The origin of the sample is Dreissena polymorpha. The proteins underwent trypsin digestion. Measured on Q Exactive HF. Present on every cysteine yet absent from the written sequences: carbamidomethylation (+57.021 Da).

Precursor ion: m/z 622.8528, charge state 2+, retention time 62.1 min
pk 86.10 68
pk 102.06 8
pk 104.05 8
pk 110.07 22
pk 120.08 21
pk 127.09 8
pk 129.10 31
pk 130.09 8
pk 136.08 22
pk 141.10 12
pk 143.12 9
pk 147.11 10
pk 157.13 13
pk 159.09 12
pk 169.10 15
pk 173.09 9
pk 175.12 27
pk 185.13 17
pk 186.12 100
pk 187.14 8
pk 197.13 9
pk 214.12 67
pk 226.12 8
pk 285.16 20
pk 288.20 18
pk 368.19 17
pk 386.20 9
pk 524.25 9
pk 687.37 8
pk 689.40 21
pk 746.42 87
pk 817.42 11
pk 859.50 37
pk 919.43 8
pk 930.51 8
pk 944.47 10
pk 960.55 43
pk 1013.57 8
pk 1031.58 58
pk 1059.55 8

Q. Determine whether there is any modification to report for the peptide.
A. No, none.

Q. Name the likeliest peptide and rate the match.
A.
1) NVATLGGSILSGR (confidence 0.99)

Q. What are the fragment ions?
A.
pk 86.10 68 immonium L/I
pk 102.06 8 ?
pk 104.05 8 ?
pk 110.07 22 ?
pk 120.08 21 ?
pk 127.09 8 ?
pk 129.10 31 ?
pk 130.09 8 ?
pk 136.08 22 ?
pk 141.10 12 ?
pk 143.12 9 ?
pk 147.11 10 ?
pk 157.13 13 ?
pk 159.09 12 ?
pk 169.10 15 ?
pk 173.09 9 internal AT
pk 175.12 27 y1
pk 185.13 17 ?
pk 186.12 100 a2
pk 187.14 8 ?
pk 197.13 9 ?
pk 214.12 67 b2
pk 226.12 8 ?
pk 285.16 20 b3
pk 288.20 18 ?
pk 368.19 17 b4-H2O
pk 386.20 9 b4
pk 524.25 9 ?
pk 687.37 8 ?
pk 689.40 21 y7
pk 746.42 87 y8
pk 817.42 11 ?
pk 859.50 37 y9
pk 919.43 8 ?
pk 930.51 8 ?
pk 944.47 10 ?
pk 960.55 43 y10
pk 1013.57 8 b11
pk 1031.58 58 y11
pk 1059.55 8 ?

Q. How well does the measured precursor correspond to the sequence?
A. The m/z should be 622.8515 in theory, so the error is +2.1 ppm.